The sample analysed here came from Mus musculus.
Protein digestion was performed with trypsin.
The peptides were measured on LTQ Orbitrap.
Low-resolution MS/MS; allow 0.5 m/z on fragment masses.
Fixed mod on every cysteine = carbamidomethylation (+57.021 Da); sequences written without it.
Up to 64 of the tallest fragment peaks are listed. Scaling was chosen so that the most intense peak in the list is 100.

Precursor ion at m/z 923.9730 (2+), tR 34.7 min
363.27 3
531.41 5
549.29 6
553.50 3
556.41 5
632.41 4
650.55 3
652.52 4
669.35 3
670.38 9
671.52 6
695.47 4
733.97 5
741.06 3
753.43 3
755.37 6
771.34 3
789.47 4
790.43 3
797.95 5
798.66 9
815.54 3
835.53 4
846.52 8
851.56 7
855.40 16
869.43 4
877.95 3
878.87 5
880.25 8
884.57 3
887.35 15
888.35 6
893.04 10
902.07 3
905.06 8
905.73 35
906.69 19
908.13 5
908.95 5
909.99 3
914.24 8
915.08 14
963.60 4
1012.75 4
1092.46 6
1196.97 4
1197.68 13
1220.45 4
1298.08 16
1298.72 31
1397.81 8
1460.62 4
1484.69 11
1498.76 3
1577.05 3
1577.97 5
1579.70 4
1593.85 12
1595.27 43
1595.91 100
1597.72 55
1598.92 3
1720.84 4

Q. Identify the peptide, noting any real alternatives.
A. HNPTVTGQQEQTYLPK(+6)
Estimated confidence: almost certain, 99%

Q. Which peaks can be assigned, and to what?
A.
- 1595.91: y14
- 1597.72: b14
- 1298.72: y11
- 855.40: y15^2+
- 915.08: p-H2O^2+
- 1197.68: y10
- 1484.69: b13
- 798.66: y14^2+
- 1397.81: y12
- 1092.46: b10
- 755.37: y6
- 549.29: b5
- 531.41: b5-H2O
- 1577.97: y14-H2O
- 963.60: b9
- 1579.70: b14-H2O
- 835.53: b8
- 632.41: b6-H2O
- 884.57: y7
- 1498.76: y13
- 363.27: y3

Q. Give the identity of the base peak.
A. mz=1595.91; ion=y14; description=the last 14 residues (PTVTGQQEQTYLPK), charge 1+